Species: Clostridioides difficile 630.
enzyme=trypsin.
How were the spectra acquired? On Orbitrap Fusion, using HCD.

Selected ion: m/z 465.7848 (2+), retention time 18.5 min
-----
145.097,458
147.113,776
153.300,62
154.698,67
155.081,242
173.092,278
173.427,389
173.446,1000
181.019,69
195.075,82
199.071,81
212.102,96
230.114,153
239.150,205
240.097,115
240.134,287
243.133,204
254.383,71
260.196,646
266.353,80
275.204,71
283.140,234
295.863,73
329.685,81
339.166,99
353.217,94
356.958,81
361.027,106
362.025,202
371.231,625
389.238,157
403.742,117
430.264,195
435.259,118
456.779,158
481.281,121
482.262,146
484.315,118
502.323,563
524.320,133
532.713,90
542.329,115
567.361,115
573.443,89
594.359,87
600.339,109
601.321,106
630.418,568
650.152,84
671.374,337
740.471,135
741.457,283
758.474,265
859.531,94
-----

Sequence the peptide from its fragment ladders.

Precursor m/z 465.7848 at 2+ works out to 929.555 Da neutral mass.

Stepping through the y ions from the C-terminus, beginning from water plus a proton (19.018):
y1 147.113: +128.095 = K
y2 260.196: +113.083 = L/I
y3 389.238: +129.042 = E
y4 502.323: +113.085 = L/I
y5 630.418: +128.095 = K
y6 758.474: +128.056 = Q
y7 859.531: +101.057 = T
Last y -> MH+ (whole peptide): 71.03 = A

b ladder (N-terminus first), start = proton (1.007):
b2 173.092: +172.085 = maybe A + T; order not shown
b(n) 542.329: +369.237 = a gap that this step does not resolve
b(n) 671.374: +129.045 = E
From the last b ion up to MH+ less water: 241.18 = maybe K + L/I; order not shown

Match: ATQKIEIK, calculated mass 929.555 Da. Note that the steps do not separate L from I.

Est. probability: 0.99
Identified fragments:
| m/z | ion |
|---|---|
| 147.113 | y1 |
| 260.196 | y2 |
| 371.231 | y3-H2O |
| 630.418 | y5 |
| 502.323 | y4 |
| 145.097 | a2 |
| 671.374 | b6 |
| 741.457 | y6-NH3 |
| 173.092 | b2 |
| 758.474 | y6 |
| 155.081 | b2-H2O |
| 283.140 | b3-H2O |
| 243.133 | IE internal |
| 430.264 | y7^2 |
| 456.779 | precursor-H2O^2 |
| 389.238 | y3 |
| 230.114 | TQ internal |
| 740.471 | y6-H2O |
| 524.320 | b5-H2O |
| 484.315 | y4-H2O |
| 542.329 | b5 |
| 212.102 | TQ-H2O internal |
| 859.531 | y7 |